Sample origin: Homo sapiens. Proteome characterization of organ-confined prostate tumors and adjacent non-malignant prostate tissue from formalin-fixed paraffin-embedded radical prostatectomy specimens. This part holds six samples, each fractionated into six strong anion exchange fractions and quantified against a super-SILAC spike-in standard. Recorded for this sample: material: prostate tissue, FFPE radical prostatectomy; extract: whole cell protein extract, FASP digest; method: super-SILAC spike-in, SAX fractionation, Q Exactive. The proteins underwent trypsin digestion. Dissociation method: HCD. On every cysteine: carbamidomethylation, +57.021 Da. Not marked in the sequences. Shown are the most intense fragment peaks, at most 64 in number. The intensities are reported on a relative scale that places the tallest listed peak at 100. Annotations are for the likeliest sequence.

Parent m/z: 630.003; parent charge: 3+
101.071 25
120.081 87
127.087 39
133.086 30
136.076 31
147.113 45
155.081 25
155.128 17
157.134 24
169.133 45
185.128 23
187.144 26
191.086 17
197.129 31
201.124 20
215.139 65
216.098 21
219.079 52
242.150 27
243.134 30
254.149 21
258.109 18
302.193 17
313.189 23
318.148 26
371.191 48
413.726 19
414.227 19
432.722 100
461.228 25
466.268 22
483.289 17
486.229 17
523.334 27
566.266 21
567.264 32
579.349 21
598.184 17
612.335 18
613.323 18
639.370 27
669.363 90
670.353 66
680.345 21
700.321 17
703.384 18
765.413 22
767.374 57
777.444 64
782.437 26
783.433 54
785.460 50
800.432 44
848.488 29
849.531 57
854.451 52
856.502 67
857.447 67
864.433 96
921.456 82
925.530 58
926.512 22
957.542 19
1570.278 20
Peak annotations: y1 +K (147.113), y4 +CM[Oxidation]L (567.264), y5 +I (680.345), y6 +S (767.374), y7 +P (864.433), y7(2+) (432.722), y8 +G (921.456), y8(2+) (461.228), b2 +EL (243.134), b7 (783.433), b8 +A (854.451), y6-CH4SO (703.384), y7-CH4SO (800.432), b4-H2O (466.268), b5-H2O (579.349), b7-H2O (765.413), a2 (215.139), internal-ALG (242.150), internal-ADA (258.109), internal-QLA (313.189), internal-LADA (371.191), Imm-Q (101.071)
Putative peptide: ELLQLADALGPSICM[Oxidation]LK - secure
Mods: oxidation on M15
From protein: Uridine 5'-monophosphate synthase (UMPS, P11172)
Residues: 265-281
Organism: Homo sapiens
Order not fixed by the main ion series: E1-L2, L3-D7, C14-L16